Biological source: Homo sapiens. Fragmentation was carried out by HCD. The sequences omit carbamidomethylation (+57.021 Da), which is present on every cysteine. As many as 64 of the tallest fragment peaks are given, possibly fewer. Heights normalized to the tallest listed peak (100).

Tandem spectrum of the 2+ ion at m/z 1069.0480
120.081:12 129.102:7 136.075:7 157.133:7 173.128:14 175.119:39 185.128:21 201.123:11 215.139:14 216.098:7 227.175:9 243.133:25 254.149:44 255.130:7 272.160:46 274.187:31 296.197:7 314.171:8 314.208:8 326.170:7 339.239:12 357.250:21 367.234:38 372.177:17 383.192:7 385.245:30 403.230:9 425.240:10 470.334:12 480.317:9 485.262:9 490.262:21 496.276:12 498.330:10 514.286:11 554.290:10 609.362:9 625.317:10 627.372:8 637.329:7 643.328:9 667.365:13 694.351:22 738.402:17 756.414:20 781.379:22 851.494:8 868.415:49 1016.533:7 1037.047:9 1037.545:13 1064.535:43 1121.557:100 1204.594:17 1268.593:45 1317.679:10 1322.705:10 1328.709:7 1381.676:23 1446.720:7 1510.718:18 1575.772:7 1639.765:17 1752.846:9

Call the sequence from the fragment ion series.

The uncharged mass of the precursor at m/z 1069.0480 (2+) is 2136.081 Da.

y fragments, read from the C-terminus, starting with one water and one proton (19.018):
y1 175.119: +156.101 = R
y2 274.187: +99.068 = V
y3 403.230: +129.043 = E
y4 490.262: +87.032 = S
y5 637.329: +147.067 = F
y6 694.351: +57.022 = G
y7 781.379: +87.028 = S
y8 868.415: +87.036 = S
y10 1064.535: +196.120 = possibly P + V
y11 1121.557: +57.022 = G
y12 1268.593: +147.036 = M(+15.99)
y13 1381.676: +113.083 = L/I
y14 1510.718: +129.042 = E
y15 1639.765: +129.047 = E
y16 1752.846: +113.081 = L/I
The whole peptide (MH+) lies 384.24 above the last y ion, matching a gap, not read here

b-ion ladder, read starting at the N-terminus, from a single proton (1.007):
b2 185.128: +184.121 = possibly A + L/I
b3 272.160: +87.032 = S
b4 385.245: +113.085 = L/I
b5 498.330: +113.085 = L/I
b6 627.372: +129.042 = E
b7 756.414: +129.042 = E
b9 1016.533: +260.119 = possibly L/I + M(+15.99), or P + Y

From these steps alone: <184.121>SLLEELM(ox)G<196.120>SSGFSEVR. Read L as L or I.

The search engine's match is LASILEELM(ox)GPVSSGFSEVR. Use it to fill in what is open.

LA accounts for the 184.121 gap (calc. 184.121).
PV accounts for the 196.120 gap (calc. 196.121).
The whole peptide comes to 2136.077 Da, against 2136.081 measured.

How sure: 0.99
Ions assigned: 120.081 [imm F] | 157.133 [a2] | 173.128 [internal SI-CO] | 175.119 [y1] | 185.128 [b2] | 201.123 [internal SI] | 215.139 [internal LE-CO] | 227.175 [internal IL] | 243.133 [internal LE] | 254.149 [b3-H2O] | 272.160 [b3] | 274.187 [y2] | 296.197 [internal SIL-H2O] | 314.208 [internal SIL] | 357.250 [a4] | 367.234 [b4-H2O] | 372.177 [internal LEE] | 385.245 [b4] | 403.230 [y3] | 470.334 [a5] | 480.317 [b5-H2O] | 485.262 [internal ILEE] | 490.262 [y4] | 498.330 [b5] | 609.362 [b6-H2O] | 627.372 [b6] | 637.329 [y5] | 694.351 [y6] | 738.402 [b7-H2O] | 756.414 [b7] | 781.379 [y7] | 851.494 [b8-H2O] | 868.415 [y8] | 1016.533 [b9] | 1037.047 [prec-CH4SO²⁺] | 1037.545 [prec-CH4SO²⁺ isotope] | 1064.535 [y10] | 1121.557 [y11] | 1204.594 [y12-CH4SO] | 1268.593 [y12] | 1317.679 [y13-CH4SO] | 1381.676 [y13] | 1446.720 [y14-CH4SO] | 1510.718 [y14] | 1575.772 [y15-CH4SO] | 1639.765 [y15] | 1752.846 [y16]